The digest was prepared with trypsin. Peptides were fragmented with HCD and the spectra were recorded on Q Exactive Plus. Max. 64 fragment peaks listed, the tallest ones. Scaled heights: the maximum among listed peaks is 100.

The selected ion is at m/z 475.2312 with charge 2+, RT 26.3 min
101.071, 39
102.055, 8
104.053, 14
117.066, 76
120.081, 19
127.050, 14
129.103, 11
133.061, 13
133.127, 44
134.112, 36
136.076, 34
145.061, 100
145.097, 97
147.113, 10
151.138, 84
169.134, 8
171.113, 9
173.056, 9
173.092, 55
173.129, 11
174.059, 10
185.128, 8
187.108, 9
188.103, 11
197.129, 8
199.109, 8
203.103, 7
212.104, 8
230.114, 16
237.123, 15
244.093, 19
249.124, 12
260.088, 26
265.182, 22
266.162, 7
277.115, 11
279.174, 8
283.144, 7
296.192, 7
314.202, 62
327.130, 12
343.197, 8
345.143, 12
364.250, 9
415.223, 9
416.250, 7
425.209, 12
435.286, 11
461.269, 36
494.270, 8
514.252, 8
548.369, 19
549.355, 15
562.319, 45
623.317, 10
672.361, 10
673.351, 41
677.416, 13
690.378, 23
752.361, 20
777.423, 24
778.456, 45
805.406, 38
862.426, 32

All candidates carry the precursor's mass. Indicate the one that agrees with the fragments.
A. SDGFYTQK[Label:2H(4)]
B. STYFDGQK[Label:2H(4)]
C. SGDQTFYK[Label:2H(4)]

Answer: C
Counting the matched b and y ions gives 4 for A, 2 for B and 9 for C.

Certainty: near certain
Peak labels:
145.061: b2
151.138: y1
117.066: a2
314.202: y2
562.319: y4
133.127: y1-H2O
673.351: y5-NH3
101.071: imm(Q)
805.406: y6
134.112: y1-NH3
461.269: y3
136.076: imm(Y)
862.426: y7
260.088: b3
690.378: y5
120.081: imm(F)
244.093: internal-DQ
230.114: internal-QT
127.050: b2-H2O
249.124: internal-TF
327.130: internal-DQT-H2O
345.143: internal-DQT
672.361: y5-H2O
173.056: internal-GD
212.104: internal-QT-H2O
296.192: y2-H2O